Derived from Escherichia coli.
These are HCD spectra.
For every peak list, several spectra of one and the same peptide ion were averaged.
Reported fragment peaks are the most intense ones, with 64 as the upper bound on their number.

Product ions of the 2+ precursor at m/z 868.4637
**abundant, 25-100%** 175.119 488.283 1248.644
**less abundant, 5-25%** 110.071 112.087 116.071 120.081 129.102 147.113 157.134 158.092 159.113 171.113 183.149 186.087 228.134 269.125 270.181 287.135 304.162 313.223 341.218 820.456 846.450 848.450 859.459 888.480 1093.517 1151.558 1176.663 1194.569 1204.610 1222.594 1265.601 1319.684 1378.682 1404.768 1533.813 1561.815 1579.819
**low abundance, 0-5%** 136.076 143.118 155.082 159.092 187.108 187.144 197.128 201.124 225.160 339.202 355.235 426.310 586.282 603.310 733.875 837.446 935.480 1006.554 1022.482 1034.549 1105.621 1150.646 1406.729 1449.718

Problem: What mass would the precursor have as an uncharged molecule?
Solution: 1734.913 Da; that is (m/z − 1.00728) times 2.

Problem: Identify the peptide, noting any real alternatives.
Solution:
#1 LGVALATAESVVDAIER with a sodium ion in place of a proton (+21.982 Da); the site is not settled	0.99

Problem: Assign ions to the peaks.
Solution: {"112.087": "immonium R-NH3", "143.118": "a2", "158.092": "y1-NH3", "159.113": "int SV-CO", "171.113": "b2", "175.119": "y1", "187.108": "int SV", "228.134": "int GVA", "270.181": "b3", "287.135": "y2-NH3", "304.162": "y2", "313.223": "a4", "341.218": "b4", "355.235": "int VALA", "488.283": "y4", "586.282": "y5-NH3", "603.310": "y5", "733.875": "y14^2", "820.456": "a9", "848.450": "b9", "859.459": "parent-H2O^2", "888.480": "y8", "935.480": "b10", "1006.554": "a11", "1022.482": "y9-NH3", "1034.549": "b11", "1093.517": "y10-NH3", "1194.569": "y11-NH3", "1248.644": "b13", "1265.601": "y12-NH3", "1319.684": "b14", "1378.682": "y13-NH3", "1449.718": "y14-NH3", "1533.813": "a16", "1561.815": "b16"}

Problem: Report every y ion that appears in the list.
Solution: y1, y2, y4, y5, y8 and y14.